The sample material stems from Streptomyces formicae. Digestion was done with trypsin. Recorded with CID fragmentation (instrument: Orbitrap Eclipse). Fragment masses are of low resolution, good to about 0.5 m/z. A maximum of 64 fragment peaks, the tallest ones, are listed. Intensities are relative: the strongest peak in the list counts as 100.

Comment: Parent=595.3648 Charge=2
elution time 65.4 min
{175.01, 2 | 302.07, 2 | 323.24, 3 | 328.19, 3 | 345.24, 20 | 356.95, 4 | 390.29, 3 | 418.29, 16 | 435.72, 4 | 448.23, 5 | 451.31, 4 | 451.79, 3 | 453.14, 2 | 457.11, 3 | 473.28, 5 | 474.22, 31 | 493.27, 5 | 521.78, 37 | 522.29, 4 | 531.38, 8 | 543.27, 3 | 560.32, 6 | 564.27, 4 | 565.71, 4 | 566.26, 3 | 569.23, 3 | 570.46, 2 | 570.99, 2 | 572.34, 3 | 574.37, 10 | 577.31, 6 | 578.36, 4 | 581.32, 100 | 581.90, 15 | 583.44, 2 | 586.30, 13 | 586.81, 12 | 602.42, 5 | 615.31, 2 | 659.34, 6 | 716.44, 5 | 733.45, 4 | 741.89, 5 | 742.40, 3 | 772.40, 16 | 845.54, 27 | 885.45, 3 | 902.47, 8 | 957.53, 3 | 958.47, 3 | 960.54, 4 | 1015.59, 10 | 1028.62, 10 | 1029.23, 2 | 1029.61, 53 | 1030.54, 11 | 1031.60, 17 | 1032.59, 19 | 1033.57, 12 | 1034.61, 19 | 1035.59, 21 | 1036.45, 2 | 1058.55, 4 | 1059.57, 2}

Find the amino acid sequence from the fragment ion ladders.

At charge 2+, a precursor m/z of 595.3648 gives a neutral mass of 1188.715 Da.

Reading from the C-terminal end, the y series starts at water plus a proton (19.018):
y1 175.01: +155.99 = R
y3 345.24: +170.23 = possibly A + V, or G + L/I
y4 474.22: +128.98 = E
y6 659.34: +185.12 = possibly A + N, or G + Q
y7 772.40: +113.06 = L/I
End of the y ladder to MH+: 417.32 = L/I with the terminal +304.21

b ions: N-terminus first, starting mass one proton (1.007):
b1 418.29: +417.28 = L/I with the terminal +304.21
b2 531.38: +113.09 = L/I
b3 602.42: +71.04 = A
b4 716.44: +114.02 = N
b5 845.54: +129.10 = E
b6 902.47: +56.93 = G
b7 1015.59: +113.12 = L/I
Final b -> MH+ less water: 156.12 = R

The peptide assignment is (tmtpro)-LLANEGLR, for which the calculated mass is 1188.715 Da. The steps do not tell L from I, so the letters chosen there are not shown by the ladders.

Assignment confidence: 99%
Assignments: y1+ at 175.01, y3+ at 345.24, y4+ at 474.22, y6+ at 659.34, y7+ at 772.40, b1+ at 418.29, b2+ at 531.38, b3+ at 602.42, b4+ at 716.44, b5+ at 845.54, b6+ at 902.47, b7+ at 1015.59, y3-NH3+ at 328.19, b6-NH3+ at 885.45, a1+ at 390.29, a3+ at 574.37, precursor-H2O++ at 586.30